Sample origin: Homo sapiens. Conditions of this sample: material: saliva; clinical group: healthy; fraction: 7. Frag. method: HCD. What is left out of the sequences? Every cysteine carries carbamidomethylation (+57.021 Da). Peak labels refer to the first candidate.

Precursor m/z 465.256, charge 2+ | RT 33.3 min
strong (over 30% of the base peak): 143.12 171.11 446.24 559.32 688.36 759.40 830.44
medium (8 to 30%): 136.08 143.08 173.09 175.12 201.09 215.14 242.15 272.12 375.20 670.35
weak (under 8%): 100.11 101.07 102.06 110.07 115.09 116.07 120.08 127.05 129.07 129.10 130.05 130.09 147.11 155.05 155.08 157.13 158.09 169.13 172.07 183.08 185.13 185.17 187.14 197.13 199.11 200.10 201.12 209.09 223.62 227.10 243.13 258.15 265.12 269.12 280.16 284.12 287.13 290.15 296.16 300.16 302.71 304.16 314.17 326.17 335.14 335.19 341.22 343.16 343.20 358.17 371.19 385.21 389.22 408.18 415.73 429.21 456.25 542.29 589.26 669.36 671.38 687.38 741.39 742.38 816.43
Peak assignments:
y1 +R: 175.12
y2 +Q[+0.9840]: 304.16
y3 +A: 375.20
y4 +A: 446.24
y4^2: 223.62
y5 +L: 559.32
y5^2: 280.16
y6 +E: 688.36
y7 +A: 759.40
y8 +A: 830.44
b2 +VA: 171.11
b3 +A: 242.15
b4 +E: 371.19
y1-17: 158.09
y2-17: 287.13
y3-17: 358.17
y4-17: 429.21
y5-17: 542.29
y6-18: 670.35
y7-18: 741.39
y7-17: 742.38
a2: 143.12
a4: 343.20
p-18^2: 456.25
AA-28 internal: 115.09
AA internal: 143.08
LA-28 internal: 157.13
AE-28 internal: 173.09
AE-18 internal: 183.08
LA internal: 185.13
AE internal: 201.09
EL-28 internal: 215.14
EL internal: 243.13
AAE internal: 272.12
AEL-18 internal: 296.16
AEL internal: 314.17
AAEL internal: 385.21
imm. E: 102.06
Possible peptides:
  VAAELAAQ[+0.9840]R - 0.99
Modified residues: deamidation on Q8
Chemical formula: C39H68N12O14
Theoretical neutral mass: 928.4978 Da
Observed mass: 928.497 Da